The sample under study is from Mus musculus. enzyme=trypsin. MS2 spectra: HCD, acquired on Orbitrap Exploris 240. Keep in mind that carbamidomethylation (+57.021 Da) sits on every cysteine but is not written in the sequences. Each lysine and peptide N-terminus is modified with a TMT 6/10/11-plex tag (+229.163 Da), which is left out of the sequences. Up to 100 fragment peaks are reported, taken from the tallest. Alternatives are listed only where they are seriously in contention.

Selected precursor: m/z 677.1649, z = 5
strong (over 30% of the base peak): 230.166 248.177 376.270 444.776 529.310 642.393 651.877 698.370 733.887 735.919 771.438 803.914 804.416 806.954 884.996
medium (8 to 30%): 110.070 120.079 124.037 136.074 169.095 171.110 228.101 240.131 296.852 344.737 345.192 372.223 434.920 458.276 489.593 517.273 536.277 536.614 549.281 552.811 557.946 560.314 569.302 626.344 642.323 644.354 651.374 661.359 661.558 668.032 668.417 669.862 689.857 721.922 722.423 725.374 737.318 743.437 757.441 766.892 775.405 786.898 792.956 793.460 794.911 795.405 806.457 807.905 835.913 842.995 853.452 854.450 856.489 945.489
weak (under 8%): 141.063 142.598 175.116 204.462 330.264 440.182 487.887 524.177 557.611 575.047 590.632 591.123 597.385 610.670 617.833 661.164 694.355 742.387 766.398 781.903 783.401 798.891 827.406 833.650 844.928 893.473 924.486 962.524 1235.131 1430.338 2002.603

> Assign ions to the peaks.
y1 376.270, y3++ 344.737, y5++ 444.776, y5+++ 296.852, y7++ 552.811, y8++ 626.344, y9++ 669.862, y10++ 698.370, y11++ 733.887, y11+++ 489.593, y13++ 835.913, y13+++ 557.611, y14+++ 590.632, b1 345.192, b2 458.276, b3 529.310, b4 642.393, b5 743.437, b7 945.489, b8++ 651.877, b10++ 735.919, b11++ 771.438, b12++ 806.954, b13++ 856.489, b14++ 884.996, y8-NH3++ 617.833, y10-NH3++ 689.857, y11-NH3++ 725.374, y12-NH3++ 798.891, y13-CH4SO++ 803.914, y13-NH3++ 827.406, internal PA 169.095, internal AV 171.110, internal PAA 240.131, internal SDK 560.314, internal KPAA 597.385, internal TSDK 661.359, immonium F 120.079, whole tag 230.166, y13+++ M+1 557.946, y13-CH4SO++ M+1 804.416

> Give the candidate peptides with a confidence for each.
  DIAITSDKPAAAVGM[Oxidation]AGSFTDAERRK - 0.99

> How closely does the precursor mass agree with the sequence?
Expected m/z 677.1739; deviation -13.3 ppm.

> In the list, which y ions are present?
y1, y3, y5, y7, y8, y9, y10, y11, y13 and y14.

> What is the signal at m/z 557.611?
The m/z 557.611 peak is y13+++, meaning the last 13 residues (GMAGSFTDAERRK), charge 3+.

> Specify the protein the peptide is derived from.
Kinesin-1 heavy chain (Kif5b, Q61768), residues 395 to 420.